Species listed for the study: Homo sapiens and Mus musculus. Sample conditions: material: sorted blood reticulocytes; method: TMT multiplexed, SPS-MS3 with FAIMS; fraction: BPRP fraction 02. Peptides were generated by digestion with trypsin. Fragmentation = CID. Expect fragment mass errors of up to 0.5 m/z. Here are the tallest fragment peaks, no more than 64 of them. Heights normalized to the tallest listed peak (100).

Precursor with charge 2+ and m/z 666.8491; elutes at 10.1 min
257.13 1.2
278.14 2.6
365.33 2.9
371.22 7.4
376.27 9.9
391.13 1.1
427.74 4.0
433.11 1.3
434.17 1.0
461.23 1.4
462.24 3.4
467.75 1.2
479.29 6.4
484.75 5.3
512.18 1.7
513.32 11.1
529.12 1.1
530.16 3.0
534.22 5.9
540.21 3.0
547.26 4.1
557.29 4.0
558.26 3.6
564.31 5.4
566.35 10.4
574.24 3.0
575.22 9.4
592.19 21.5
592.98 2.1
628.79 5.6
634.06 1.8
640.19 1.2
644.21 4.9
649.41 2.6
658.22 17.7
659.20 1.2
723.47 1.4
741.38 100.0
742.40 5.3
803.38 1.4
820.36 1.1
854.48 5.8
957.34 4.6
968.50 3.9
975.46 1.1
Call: SNYNLPMHK[TMT6plex]
Certainty: 0.99
Calculated mass: 1331.6859 Da; Error: -1.7 ppm; Intensity explained: 73%; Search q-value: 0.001; Precursor neutral mass: 1331.684 Da
Annotated peaks:
257.13 1.2 "none"
278.14 2.6 "none"
365.33 2.9 "none"
371.22 7.4 "y4^2"
376.27 9.9 "y1"
391.13 1.1 "none"
427.74 4.0 "y5^2"
433.11 1.3 "none"
434.17 1.0 "none"
461.23 1.4 "none"
462.24 3.4 "b4-NH3"
467.75 1.2 "none"
479.29 6.4 "none"
484.75 5.3 "y6^2"
512.18 1.7 "none"
513.32 11.1 "y2"
529.12 1.1 "none"
530.16 3.0 "none"
534.22 5.9 "none"
540.21 3.0 "none"
547.26 4.1 "none"
557.29 4.0 "none"
558.26 3.6 "none"
564.31 5.4 "a5"
566.35 10.4 "y7^2"
574.24 3.0 "b5-H2O"
575.22 9.4 "b5-NH3"
592.19 21.5 "b5"
592.98 2.1 "none"
628.79 5.6 "none"
634.06 1.8 "none"
640.19 1.2 "none"
644.21 4.9 "y3"
649.41 2.6 "none"
658.22 17.7 "none"
659.20 1.2 "none"
723.47 1.4 "none"
741.38 100.0 "y4"
742.40 5.3 "y4 isotope"
803.38 1.4 "none"
820.36 1.1 "b7"
854.48 5.8 "y5"
957.34 4.6 "b8"
968.50 3.9 "y6"
975.46 1.1 "none"